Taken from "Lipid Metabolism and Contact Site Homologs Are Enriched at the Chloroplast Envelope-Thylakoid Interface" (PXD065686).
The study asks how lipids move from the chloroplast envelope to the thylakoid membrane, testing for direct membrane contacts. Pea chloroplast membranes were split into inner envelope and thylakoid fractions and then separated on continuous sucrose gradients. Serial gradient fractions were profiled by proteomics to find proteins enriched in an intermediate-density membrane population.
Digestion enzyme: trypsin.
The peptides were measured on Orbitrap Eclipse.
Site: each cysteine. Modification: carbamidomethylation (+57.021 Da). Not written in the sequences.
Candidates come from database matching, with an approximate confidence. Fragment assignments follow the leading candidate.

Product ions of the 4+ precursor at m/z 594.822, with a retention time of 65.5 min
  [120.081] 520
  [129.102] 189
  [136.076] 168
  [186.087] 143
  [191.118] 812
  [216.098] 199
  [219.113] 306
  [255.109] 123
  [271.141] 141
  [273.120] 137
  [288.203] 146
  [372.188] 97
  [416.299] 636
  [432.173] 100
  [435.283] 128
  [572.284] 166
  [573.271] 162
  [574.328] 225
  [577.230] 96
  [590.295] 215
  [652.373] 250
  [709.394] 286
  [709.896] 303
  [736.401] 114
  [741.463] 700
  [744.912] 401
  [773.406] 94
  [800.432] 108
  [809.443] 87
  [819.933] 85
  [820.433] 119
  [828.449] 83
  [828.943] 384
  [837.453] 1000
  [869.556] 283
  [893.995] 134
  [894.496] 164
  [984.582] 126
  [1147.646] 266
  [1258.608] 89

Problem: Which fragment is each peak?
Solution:
y3 416.299
y6 741.463
y7 869.556
y7 2+ 435.283
y8 984.582
y9 1147.646
y9 2+ 574.328
y11 2+ 652.373
y12 2+ 709.394
y13 2+ 744.912
y15 2+ 837.453
y16 2+ 893.995
b2 219.113
b6 590.295
y1-H2O 129.102
y13-NH3 2+ 736.401
y14-NH3 2+ 800.432
y15-H2O 2+ 828.449
y15-NH3 2+ 828.943
b6-H2O 572.284
b6-NH3 573.271
a2 191.118
internal-GQ 186.087
internal-NT 216.098
internal-GNT-H2O 255.109
internal-VGN 271.141
internal-GNT 273.120
internal-VGNT 372.188
immonium F 120.081
immonium Y 136.076
y12 2+ isotope 709.896
y16 2+ isotope 894.496

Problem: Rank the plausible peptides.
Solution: AFVGNTIGQANGVYDKPLDLRK
P(correct): 0.99
Lower-ranked matches: none

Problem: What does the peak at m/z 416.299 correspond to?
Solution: The identity of the m/z 416.299 peak is y3: the last 3 residues (LRK), charge 1+.

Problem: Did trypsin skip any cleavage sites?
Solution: No cut occurred after R21, so the count is 1.